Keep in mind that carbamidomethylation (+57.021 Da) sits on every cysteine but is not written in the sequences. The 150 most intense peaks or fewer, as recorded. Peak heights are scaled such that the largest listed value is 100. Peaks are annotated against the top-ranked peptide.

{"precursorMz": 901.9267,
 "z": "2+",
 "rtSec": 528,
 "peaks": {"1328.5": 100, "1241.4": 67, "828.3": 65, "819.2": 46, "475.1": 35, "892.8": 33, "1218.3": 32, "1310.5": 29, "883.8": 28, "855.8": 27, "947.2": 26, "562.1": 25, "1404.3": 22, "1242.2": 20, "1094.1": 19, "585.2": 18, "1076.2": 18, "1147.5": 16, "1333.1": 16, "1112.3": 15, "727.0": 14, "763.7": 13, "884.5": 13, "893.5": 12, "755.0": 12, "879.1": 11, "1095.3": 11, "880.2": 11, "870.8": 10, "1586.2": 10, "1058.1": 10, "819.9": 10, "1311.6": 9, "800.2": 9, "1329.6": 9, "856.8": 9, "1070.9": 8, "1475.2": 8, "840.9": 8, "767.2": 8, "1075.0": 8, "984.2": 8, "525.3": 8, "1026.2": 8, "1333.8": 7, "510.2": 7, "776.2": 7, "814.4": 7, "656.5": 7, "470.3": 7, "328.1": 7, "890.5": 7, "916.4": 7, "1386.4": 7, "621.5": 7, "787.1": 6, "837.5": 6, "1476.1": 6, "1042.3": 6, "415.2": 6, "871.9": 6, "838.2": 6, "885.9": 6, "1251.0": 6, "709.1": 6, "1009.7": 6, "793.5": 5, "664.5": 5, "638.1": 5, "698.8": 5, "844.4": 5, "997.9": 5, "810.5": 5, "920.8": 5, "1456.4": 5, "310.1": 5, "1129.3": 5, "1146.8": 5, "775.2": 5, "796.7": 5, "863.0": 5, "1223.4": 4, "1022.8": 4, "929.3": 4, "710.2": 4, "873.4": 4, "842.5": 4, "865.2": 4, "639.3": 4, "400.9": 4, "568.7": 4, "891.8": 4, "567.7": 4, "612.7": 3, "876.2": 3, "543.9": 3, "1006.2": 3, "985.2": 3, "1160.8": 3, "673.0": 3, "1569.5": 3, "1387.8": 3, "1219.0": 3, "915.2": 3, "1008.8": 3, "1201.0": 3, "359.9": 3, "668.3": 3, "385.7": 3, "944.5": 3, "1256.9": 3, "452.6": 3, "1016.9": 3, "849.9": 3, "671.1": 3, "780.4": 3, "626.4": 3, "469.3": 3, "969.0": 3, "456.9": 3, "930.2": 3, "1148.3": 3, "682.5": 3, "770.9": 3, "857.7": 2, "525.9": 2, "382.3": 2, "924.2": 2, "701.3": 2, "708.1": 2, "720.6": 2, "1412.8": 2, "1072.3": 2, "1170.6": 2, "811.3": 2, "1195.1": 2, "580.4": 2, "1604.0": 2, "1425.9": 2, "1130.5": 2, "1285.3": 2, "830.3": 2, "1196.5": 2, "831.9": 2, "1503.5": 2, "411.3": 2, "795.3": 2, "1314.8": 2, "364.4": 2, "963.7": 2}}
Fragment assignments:
475.1	y4
562.1	y5 +S
819.2	y7 +QE
947.2	y8 +K
1076.2	y9 +E
1147.5	y10 +A
1218.3	y11 +A
1333.1	y12 +D
1404.3	y13 +A
1475.2	y14 +A
328.1	b3 +AKQ
585.2	b6 +AAD
727.0	b8 +AA
984.2	b10 +EK
1112.3	b11 +Q
1241.4	b12 +E
1328.5	b13 +S
763.7	b15++ +PT
828.3	b16++ +E
359.9	y3-H2O
1129.3	y10-H2O
1386.4	y13-H2O
638.1	b7-H2O
709.1	b8-H2O
1223.4	b12-H2O
1310.5	b13-H2O
892.8	precursor-H2O++
893.5	precursor-NH3++
985.2	b10 M+1
1130.5	y10-H2O M+1
1148.3	y10 M+1
1242.2	b12 M+1
1311.6	b13-H2O M+1
1329.6	b13 M+1
1476.1	y14 M+1
Best hit: AKQAADAAEKQESPTEE
Chance of being right: 0.99
Monoisotopic mass: 1801.8330 Da; Precursor error: +3.2 ppm; Source protein: Protein translocase subunit SecA (secA, A0A2T5IMH3); Protein positions: 833-849; Species: Trichococcus patagoniensis; Residues whose order the peaks leave open: A1-Q3, P14-T15

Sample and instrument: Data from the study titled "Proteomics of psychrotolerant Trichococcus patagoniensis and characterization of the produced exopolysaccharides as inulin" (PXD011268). The origin of the sample is Trichococcus patagoniensis. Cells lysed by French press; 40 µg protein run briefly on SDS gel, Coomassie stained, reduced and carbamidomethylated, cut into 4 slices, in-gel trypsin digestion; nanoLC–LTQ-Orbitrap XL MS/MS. Sample details: strain: DSM 18806T; material: cells; treatment: growth at 30 °C; extract: French press lysate, in-gel tryptic digest; fraction: gel slice a. Proteins were proteolysed with trypsin. Fragmentation technique: CID. MS2 resolution: low (0.5 m/z tolerance).